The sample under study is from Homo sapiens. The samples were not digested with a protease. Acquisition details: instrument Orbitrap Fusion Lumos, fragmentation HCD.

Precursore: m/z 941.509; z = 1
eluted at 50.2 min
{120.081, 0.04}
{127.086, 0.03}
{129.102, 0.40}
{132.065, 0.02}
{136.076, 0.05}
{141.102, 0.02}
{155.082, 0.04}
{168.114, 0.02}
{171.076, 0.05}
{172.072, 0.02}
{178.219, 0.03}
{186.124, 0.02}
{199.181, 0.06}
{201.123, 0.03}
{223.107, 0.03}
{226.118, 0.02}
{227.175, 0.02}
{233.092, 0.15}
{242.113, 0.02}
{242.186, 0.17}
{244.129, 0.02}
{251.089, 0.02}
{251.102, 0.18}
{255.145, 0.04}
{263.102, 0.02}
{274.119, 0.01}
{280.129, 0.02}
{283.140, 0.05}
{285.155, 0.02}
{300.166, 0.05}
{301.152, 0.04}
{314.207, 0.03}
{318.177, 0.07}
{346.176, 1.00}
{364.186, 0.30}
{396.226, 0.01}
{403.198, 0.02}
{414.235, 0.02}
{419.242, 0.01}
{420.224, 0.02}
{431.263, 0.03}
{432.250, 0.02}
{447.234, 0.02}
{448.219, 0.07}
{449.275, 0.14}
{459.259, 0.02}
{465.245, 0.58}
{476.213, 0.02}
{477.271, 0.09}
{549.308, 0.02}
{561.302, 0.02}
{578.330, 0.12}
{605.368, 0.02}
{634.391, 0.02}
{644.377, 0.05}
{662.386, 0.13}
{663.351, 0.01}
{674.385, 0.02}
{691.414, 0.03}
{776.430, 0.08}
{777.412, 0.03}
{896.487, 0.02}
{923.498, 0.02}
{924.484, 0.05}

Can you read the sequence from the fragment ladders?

The 1+ precursor at m/z 941.509 corresponds to a neutral mass of 940.502 Da.

Beginning at water plus a proton (19.018), read the y ions from the C-terminus:
y2 280.129: +261.111 = possibly F + N
y4 465.245: +185.116 = possibly G + K
y5 578.330: +113.085 = L/I
y6 691.414: +113.084 = L/I
How far from the last y ion to MH+? 250.10 = possibly C + F, or S + Y

In the b series, reading runs from the N-terminus and begins at a proton (1.007):
b2 251.102: +250.095 = possibly C + F, or S + Y
b3 364.186: +113.084 = L/I
b4 477.271: +113.085 = L/I
b5 605.368: +128.097 = K
b6 662.386: +57.018 = G
b7 776.430: +114.044 = N
Difference between MH+ less water and the last b ion: 147.07 = F

Partial sequence: {250.095}LLKGNF. Read L as L or I.

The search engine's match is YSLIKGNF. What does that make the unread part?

250.095 Da is YS, whose residues add up to 250.095.
Peptide mass: 940.502 Da (calculated).

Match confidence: high
Assignments:
120.08: imm F
136.08: imm Y
223.11: a2
251.10: b2
280.13: y2
300.17: internal KGN
314.21: internal SLI
364.19: b3
447.23: y4-H2O
448.22: y4-NH3
449.28: a4
459.26: b4-H2O
465.25: y4
477.27: b4
561.30: y5-NH3
578.33: y5
605.37: b5
634.39: a6
644.38: b6-H2O
662.39: b6
674.39: y6-NH3
691.41: y6
776.43: b7
923.50: precursor-H2O
924.48: precursor-NH3